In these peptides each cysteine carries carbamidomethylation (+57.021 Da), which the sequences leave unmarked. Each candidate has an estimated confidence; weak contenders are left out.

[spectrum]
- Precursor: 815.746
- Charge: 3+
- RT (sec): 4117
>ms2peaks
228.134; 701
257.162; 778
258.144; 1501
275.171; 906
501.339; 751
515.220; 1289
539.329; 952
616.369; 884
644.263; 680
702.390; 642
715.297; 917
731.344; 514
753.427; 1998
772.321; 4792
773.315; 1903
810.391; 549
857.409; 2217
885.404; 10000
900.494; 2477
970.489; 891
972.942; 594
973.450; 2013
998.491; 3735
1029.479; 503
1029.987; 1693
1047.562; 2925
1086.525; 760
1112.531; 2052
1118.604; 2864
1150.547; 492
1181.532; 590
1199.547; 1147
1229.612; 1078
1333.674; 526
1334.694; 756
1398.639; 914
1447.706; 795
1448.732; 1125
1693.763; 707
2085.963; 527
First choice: RNEDEAGILNSQAFFHDLIQK (confidence 99%)
Mods: none; Molecular formula: C107H165N31O35; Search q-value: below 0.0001; Species: Sordaria macrospora
Annotated peaks: internal LN 228.134 | y2-H2O 257.162 | y2-NH3 258.144 | y2 275.171 | y4 501.339 | b4 515.220 | y5 616.369 | b5 644.263 | b6 715.297 | y6 753.427 | b7 772.321 | a8 857.409 | b8 885.404 | y7 900.494 | a9 970.489 | b17++ 972.942 | b9 998.491 | b18++ 1029.479 | y8 1047.562 | b10 1112.531 | y9 1118.604 | b11 1199.547 | y10-NH3 1229.612 | y11 1333.674 | b13 1398.639

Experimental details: The sample was taken from Sordaria macrospora. Experimental condition: strain: R19027 (wild type); genotype: wild type; genome: PRJNA391581; material: mycelium; time: 7 days; medium: BMM liquid medium; method: trypsin digestion, pH 8. The sample was digested using trypsin.